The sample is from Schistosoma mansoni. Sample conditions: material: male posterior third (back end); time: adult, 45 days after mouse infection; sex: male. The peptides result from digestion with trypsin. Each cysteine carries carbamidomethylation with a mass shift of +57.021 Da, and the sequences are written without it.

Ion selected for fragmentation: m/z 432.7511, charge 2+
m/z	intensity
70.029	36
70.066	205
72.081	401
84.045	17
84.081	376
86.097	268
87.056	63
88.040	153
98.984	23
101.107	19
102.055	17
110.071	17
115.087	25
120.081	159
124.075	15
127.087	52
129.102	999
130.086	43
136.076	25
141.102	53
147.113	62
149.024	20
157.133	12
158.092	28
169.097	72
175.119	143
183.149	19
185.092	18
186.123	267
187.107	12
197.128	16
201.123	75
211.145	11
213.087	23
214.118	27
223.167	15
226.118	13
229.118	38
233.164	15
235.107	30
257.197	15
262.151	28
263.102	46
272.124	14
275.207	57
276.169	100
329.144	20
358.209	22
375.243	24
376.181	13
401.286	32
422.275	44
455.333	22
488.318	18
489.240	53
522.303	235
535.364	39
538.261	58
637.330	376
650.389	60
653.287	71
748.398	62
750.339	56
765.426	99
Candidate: VKDFLSR
P(correct): 0.90
Runners-up: -
Molecular formula: C39H65N11O11
Calculated mass: 863.4865 Da
Error: +1.3 ppm
Cleavages seen: 5 of 6
Neutral mass: 863.488 Da
Residues the ladder does not order: F4-L5
Annotated peaks:
70.029	36	unassigned
70.066	205	unassigned
72.081	401	immonium V
84.045	17	unassigned
84.081	376	immonium K-NH3
86.097	268	immonium L/I
87.056	63	unassigned
88.040	153	immonium D
98.984	23	unassigned
101.107	19	immonium K
102.055	17	unassigned
110.071	17	unassigned
115.087	25	unassigned
120.081	159	immonium F
124.075	15	unassigned
127.087	52	unassigned
129.102	999	unassigned
130.086	43	unassigned
136.076	25	unassigned
141.102	53	unassigned
147.113	62	unassigned
149.024	20	unassigned
157.133	12	unassigned
158.092	28	y1-NH3
169.097	72	unassigned
175.119	143	y1
183.149	19	unassigned
185.092	18	unassigned
186.123	267	unassigned
187.107	12	unassigned
197.128	16	unassigned
201.123	75	unassigned
211.145	11	b2-NH3
213.087	23	unassigned
214.118	27	unassigned
223.167	15	unassigned
226.118	13	unassigned
229.118	38	unassigned
233.164	15	unassigned
235.107	30	unassigned
257.197	15	unassigned
262.151	28	y2
263.102	46	unassigned
272.124	14	unassigned
275.207	57	unassigned
276.169	100	unassigned
329.144	20	unassigned
358.209	22	y3-NH3
375.243	24	unassigned
376.181	13	unassigned
401.286	32	unassigned
422.275	44	unassigned
455.333	22	unassigned
488.318	18	unassigned
489.240	53	unassigned
522.303	235	y4
535.364	39	unassigned
538.261	58	unassigned
637.330	376	y5
650.389	60	unassigned
653.287	71	unassigned
748.398	62	y6-NH3
750.339	56	unassigned
765.426	99	y6